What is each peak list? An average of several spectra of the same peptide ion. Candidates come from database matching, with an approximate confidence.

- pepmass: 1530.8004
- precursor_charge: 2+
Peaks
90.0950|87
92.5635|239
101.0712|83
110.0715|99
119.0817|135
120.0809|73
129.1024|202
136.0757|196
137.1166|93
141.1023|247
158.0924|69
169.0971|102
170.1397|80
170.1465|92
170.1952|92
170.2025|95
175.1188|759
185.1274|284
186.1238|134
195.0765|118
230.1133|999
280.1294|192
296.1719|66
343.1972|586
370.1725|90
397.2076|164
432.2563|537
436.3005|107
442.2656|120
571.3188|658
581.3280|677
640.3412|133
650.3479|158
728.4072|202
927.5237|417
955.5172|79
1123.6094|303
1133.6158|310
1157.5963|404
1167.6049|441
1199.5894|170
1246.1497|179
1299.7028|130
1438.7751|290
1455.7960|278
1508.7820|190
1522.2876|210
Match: TQLVEQKATC[+57.0215]VFAEPQFRPAVVESVAR (probable, 90%)
Elemental formula: C135H218N38O41S
Monoisotopic mass: 3059.5862 Da
Share of listed intensity explained: 44%
From protein: High-affinity zinc uptake system protein ZnuA (znuA, P39172)
Location: 243-269
Order not shown by the fragments: T1-Q2, E5-E14, P15-R18, P19-E23, S24-A26
Ions assigned:
230.1133: b2
175.1188: y1
343.1972: b3
432.2563: y4
927.5237: y9
1438.7751: y13-NH3
1455.7960: y13
141.1023: internal PA-CO
1522.2876: p-NH3(2+)
728.4072: y13(2+)
442.2656: b4
169.0971: internal PA
101.0712: Q immonium
120.0809: F immonium
158.0924: y1-NH3

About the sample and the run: This one is from Escherichia coli. MS/MS fragmentation: HCD.